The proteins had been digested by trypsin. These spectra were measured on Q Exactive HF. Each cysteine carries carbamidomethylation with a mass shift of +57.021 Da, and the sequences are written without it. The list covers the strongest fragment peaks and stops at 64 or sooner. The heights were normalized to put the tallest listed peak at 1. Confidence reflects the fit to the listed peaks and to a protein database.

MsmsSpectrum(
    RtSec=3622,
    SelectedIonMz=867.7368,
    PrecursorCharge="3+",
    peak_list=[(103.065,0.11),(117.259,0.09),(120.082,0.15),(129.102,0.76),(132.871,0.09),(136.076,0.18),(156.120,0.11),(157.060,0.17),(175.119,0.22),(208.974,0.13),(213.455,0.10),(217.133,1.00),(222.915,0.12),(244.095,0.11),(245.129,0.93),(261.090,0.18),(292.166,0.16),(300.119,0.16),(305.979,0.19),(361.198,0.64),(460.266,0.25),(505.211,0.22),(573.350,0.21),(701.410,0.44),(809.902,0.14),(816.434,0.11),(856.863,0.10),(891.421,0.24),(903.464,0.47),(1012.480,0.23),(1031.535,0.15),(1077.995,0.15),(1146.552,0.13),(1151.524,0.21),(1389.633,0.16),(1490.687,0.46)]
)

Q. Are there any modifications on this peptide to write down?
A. Negative.

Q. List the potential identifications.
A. SDPFMEIYKTNEDQSDQLVWR
Confidence in the match: near certain
Next best: none

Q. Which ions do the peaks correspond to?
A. 120.08 (immonium F); 136.08 (immonium Y); 175.12 (y1); 217.13 (PF-28 internal); 245.13 (PF internal); 261.09 (ME internal); 292.17 (YK internal); 300.12 (b3); 361.20 (y2); 460.27 (y3); 505.21 (PFME internal); 573.35 (y4); 701.41 (y5); 809.90 (y13(2+)); 816.43 (y6); 891.42 (y14(2+)); 903.46 (y7); 1012.48 (y16(2+)); 1031.54 (y8); 1078.00 (y17(2+)); 1146.55 (y9); 1151.52 (y18(2+)); 1389.63 (y11); 1490.69 (y12)

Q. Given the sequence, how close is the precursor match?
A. Referenced to the computed m/z of 867.7357, the error is +1.2 ppm.